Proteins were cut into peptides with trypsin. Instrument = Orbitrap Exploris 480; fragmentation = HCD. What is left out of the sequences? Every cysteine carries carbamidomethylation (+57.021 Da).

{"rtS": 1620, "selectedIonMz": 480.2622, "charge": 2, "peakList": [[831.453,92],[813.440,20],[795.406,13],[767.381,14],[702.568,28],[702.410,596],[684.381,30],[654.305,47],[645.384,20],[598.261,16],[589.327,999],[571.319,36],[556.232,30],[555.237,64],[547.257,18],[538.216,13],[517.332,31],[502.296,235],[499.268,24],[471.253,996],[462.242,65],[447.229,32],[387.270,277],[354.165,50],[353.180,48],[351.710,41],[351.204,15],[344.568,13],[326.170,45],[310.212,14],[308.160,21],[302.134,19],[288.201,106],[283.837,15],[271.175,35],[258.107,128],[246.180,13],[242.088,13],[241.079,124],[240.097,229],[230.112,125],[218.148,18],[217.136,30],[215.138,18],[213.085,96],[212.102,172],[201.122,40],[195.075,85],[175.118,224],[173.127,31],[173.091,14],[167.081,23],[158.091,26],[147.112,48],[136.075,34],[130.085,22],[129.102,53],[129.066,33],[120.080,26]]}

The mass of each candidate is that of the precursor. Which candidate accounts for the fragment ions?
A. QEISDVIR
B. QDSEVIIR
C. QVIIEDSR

A (QEISDVIR).

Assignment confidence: very high, 99%
Marked peaks:
158.091: y1-NH3
173.127: internal IS-CO
175.118: y1
201.122: internal IS
230.112: a2
240.097: b2-H2O
241.079: b2-NH3
258.107: b2
271.175: y2-NH3
288.201: y2
302.134: internal SDV
351.710: y6^2
353.180: b3-H2O
354.165: b3-NH3
387.270: y3
471.253: precursor-H2O^2
502.296: y4
555.237: b5-H2O
571.319: y5-H2O
589.327: y5
654.305: b6-H2O
702.410: y6
813.440: y7-H2O
831.453: y7